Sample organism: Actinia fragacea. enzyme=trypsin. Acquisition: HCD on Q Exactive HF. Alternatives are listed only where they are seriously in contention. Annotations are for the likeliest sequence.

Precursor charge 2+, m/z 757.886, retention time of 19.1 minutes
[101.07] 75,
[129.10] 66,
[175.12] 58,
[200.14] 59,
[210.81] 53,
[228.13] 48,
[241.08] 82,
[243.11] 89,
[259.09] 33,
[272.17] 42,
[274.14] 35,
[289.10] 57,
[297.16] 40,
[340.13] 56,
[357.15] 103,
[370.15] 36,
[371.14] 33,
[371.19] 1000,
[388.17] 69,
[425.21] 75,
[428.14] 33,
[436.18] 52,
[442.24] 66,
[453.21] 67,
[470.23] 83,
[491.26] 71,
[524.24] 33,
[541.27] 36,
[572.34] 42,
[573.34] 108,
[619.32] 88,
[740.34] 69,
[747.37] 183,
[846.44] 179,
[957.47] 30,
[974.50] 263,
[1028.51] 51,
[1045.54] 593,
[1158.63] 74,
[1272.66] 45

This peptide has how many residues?
A total of 15 residues.

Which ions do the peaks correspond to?
175.12 y1; 491.26 y5; 619.32 y6; 747.37 y7; 846.44 y8; 974.50 y9; 1045.54 y10; 1158.63 y11; 1272.66 y12; 243.11 b3; 357.15 b4; 470.23 b5; 541.27 b6; 957.47 y9-NH3; 1028.51 y10-NH3; 340.13 b4-NH3; 453.21 b5-NH3; 524.24 b6-NH3; 442.24 a5; 200.14 int. NI-CO; 228.13 int. NI; 101.07 imm Q

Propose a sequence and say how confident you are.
{"GGQNIAQVQQSTGAR": "99%"}